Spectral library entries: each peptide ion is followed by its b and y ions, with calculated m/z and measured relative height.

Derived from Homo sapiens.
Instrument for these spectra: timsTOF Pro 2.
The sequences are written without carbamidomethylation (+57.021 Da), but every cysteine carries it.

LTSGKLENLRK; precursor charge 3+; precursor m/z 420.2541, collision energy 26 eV
<peaks>
[416.2980, 77] y3
[450.7849, 48] y7++
[479.2956, 34] y8++
[487.2875, 13] b5
[522.8116, 37] y9++
[530.3409, 27] y4
[573.3355, 70] y10++
[600.3715, 30] b6
[659.3835, 60] y5
[772.4676, 100] y6
[957.5840, 12] y8
</peaks>

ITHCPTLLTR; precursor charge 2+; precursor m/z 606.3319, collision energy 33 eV
<peaks>
[276.1666, 18] y2
[352.1979, 40] b3
[389.2507, 14] y3
[512.2286, 16] b4
[603.3824, 29] y5
[700.4352, 100] y6
[860.4659, 31] y7
[997.5248, 14] y8
</peaks>

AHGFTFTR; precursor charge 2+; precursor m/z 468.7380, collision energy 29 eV
<peaks>
[209.1033, 20] b2
[276.1666, 13] y2
[413.1932, 18] b4
[423.2350, 6] y3
[524.2827, 22] y4
[671.3511, 42] y5
[728.3726, 100] y6
[865.4315, 12] y7
</peaks>

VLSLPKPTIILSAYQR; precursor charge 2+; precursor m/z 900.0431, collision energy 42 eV
<peaks>
[300.1918, 29] b3
[466.2408, 14] y3
[537.2780, 79] y4
[638.4236, 67] b6
[737.3940, 53] y6
[850.4781, 70] y7
[963.5622, 31] y8
[1062.6921, 73] b10
[1161.6626, 100] y10
[1289.7576, 41] y11
[1386.8103, 16] y12
[1499.8944, 16] y13
</peaks>

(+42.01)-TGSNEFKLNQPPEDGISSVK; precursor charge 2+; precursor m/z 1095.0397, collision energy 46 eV
<peaks>
[333.2133, 49] y3
[420.2453, 100] y4
[531.2045, 75] b5
[590.3508, 75] y6
[678.2729, 15] b6
[705.3777, 64] y7
[919.4520, 34] b8
[931.4731, 16] y9
[1028.5259, 69] y10
[1033.4949, 33] b9
[1156.5845, 18] y11
[1161.5535, 37] b10
[1258.6062, 51] b11
[1599.7285, 18] b14
</peaks>

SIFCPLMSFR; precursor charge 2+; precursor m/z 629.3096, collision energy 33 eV
<peaks>
[409.2194, 40] y3
[508.2224, 19] b4
[653.3439, 94] y5
[750.3967, 100] y6
[910.4274, 61] y7
[1057.4957, 16] y8
</peaks>

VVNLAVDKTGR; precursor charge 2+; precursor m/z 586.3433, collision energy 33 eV
<peaks>
[313.1870, 52] b3
[333.1881, 8] y3
[426.2711, 32] b4
[461.2831, 86] y4
[497.3082, 22] b5
[576.3100, 100] y5
[675.3784, 85] y6
[746.4155, 59] y7
[859.4996, 46] y8
[973.5425, 66] y9
[1072.6110, 34] y10
</peaks>

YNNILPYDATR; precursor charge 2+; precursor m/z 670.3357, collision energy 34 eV
<peaks>
[278.1135, 37] b2
[347.2037, 11] y3
[392.1565, 43] b3
[462.2307, 16] y4
[505.2405, 45] b4
[618.3246, 12] b5
[625.2940, 6] y5
[722.3468, 100] y6
[835.4308, 45] y7
[948.5149, 8] y8
[1062.5579, 9] y9
[1176.6007, 10] y10
</peaks>

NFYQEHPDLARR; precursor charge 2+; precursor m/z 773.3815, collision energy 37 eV
<peaks>
[425.1819, 39] b3
[515.3412, 100] y4
[630.3682, 14] y5
[727.4210, 17] y6
[819.3420, 76] b6
[1031.4218, 33] b8
[1371.6440, 33] b11
</peaks>

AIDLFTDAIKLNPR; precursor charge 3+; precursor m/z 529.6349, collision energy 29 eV
<peaks>
[300.1554, 95] b3
[314.2005, 53] y5++
[386.2146, 47] y3
[406.2610, 10] y7++
[463.7745, 62] y8++
[499.2987, 29] y4
[514.2984, 78] y9++
[587.8326, 100] y10++
[627.3937, 75] y5
[644.3746, 23] y11++
[701.8881, 25] y12++
[706.8928, 11] b13++
[740.4777, 53] y6
[776.3825, 10] b7
[811.5148, 94] y7
[926.5418, 70] y8
[1027.5895, 53] y9
[1174.6578, 51] y10
</peaks>

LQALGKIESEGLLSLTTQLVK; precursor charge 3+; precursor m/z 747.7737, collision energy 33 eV
<peaks>
[242.1499, 27] b2
[313.1870, 10] b3
[359.2653, 20] y3
[426.2711, 29] b4
[483.2926, 45] b5
[487.3239, 43] y4
[501.8133, 41] y9++
[563.8088, 40] b11++
[588.3715, 41] y5
[611.3875, 8] b6
[620.3508, 33] b12++
[689.4192, 100] y6
[720.4089, 49] b14++
[802.5033, 8] y7
[853.5142, 9] b8
[880.0142, 19] y16++
[889.5353, 75] y8
[908.5250, 20] y17++
[998.5699, 18] b19++
[1000.5855, 45] y19++
[1002.6194, 42] y9
[1069.5887, 23] b10
[1126.6102, 8] b11
[1239.6943, 30] b12
[1630.9261, 8] y15
</peaks>

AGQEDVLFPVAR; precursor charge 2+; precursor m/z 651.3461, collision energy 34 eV
<peaks>
[257.1244, 50] b3
[386.1670, 20] b4
[442.2773, 100] y4
[501.1940, 47] b5
[589.3456, 30] y5
[600.2624, 26] b6
[702.4297, 82] y6
[713.3464, 41] b7
[801.4981, 34] y7
[860.4149, 9] b8
[916.5251, 39] y8
[1045.5676, 42] y9
[1127.5731, 11] b11
</peaks>

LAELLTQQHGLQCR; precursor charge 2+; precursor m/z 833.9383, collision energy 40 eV
<peaks>
[314.1711, 100] b3
[335.1496, 9] y2
[427.2551, 34] b4
[463.2082, 48] y3
[540.3392, 62] b5
[633.3137, 42] y5
[641.3868, 18] b6
[770.3726, 76] y6
[897.5040, 30] b8
[898.4312, 50] y7
[1026.4897, 41] y8
[1034.5629, 20] b9
[1091.5844, 21] b10
[1127.5375, 55] y9
[1204.6685, 19] b11
[1240.6215, 48] y10
[1353.7056, 30] y11
[1482.7482, 8] y12
</peaks>